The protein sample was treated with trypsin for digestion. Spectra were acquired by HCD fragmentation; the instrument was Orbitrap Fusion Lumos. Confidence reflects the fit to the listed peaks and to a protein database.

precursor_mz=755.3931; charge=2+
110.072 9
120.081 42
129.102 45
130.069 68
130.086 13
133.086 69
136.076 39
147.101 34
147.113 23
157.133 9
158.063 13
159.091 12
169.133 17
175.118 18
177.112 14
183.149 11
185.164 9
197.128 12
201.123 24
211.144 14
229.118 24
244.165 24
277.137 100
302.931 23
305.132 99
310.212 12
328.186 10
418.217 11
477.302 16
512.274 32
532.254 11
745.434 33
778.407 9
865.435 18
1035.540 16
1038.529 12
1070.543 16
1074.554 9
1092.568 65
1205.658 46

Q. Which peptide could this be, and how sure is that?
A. [Delta:H(2)C(2)]-MFIGGLSWDTTKK, probability 0.85; something else, probability 0.15

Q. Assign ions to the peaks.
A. 120.081 -> immonium F, 129.102 -> y1-H2O, 130.069 -> a1, 130.086 -> y1-NH3, 147.113 -> y1, 158.063 -> b1, 159.091 -> immonium W, 201.123 -> internal-LS, 277.137 -> a2, 305.132 -> b2, 418.217 -> b3, 477.302 -> y4, 532.254 -> b5, 778.407 -> y6, 865.435 -> y7, 1035.540 -> y9, 1074.554 -> y10-H2O, 1092.568 -> y10, 1205.658 -> y11

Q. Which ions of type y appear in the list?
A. y1, y4, y6, y7, y9, y10 and y11.

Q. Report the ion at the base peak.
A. m/z 277.137: a2, the first 2 residues (MF), charge 1+, minus CO.

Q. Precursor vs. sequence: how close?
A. The expected m/z is 755.3921, making the error +1.3 ppm.